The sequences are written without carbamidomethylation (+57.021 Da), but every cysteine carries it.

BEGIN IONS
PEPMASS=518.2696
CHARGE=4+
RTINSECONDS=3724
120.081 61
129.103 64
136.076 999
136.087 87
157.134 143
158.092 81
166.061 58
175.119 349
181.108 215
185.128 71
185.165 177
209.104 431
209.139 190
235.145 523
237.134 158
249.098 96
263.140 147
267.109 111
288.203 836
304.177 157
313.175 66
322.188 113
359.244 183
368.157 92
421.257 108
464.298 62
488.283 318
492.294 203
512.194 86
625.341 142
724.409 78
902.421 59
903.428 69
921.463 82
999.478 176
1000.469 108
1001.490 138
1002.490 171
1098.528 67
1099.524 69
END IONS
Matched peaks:
* 158.092 = y1-NH3
* 175.119 = y1
* 181.108 = a2
* 209.104 = b2
* 304.177 = b3-H2O
* 313.175 = y5++
* 322.188 = b3
* 359.244 = y3
* 368.157 = int. TEH
* 421.257 = b4
* 464.298 = a5
* 488.283 = y4
* 492.294 = b5
* 512.194 = int. HVCD
* 625.341 = y5
* 724.409 = y6
* 999.478 = y8
* 1098.528 = y9
* 1099.524 = y9 iso1
Best candidate: HAIVAITEHVCDVHELAR, firm
Monoisotopic mass: 2069.0476 Da | Mass error: +0.8 ppm | Share of listed intensity explained: 41% | Cleavages seen: 11 of 17 | From protein: ATP-dependent 6-phosphofructokinase (pfkA, B4F159) | Measured neutral mass: 2069.049 Da | Order taken from the database: H1-A2, I6-H9, C11-D12, L16-A17

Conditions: Species in the dataset: Candida albicans and Proteus mirabilis HI4320. The sample: strain: HI4320; medium: KBM cell culture medium; treatment: none (unconditioned medium); time: 5 h. Protease used: trypsin. Acquisition instrument: Q Exactive HF.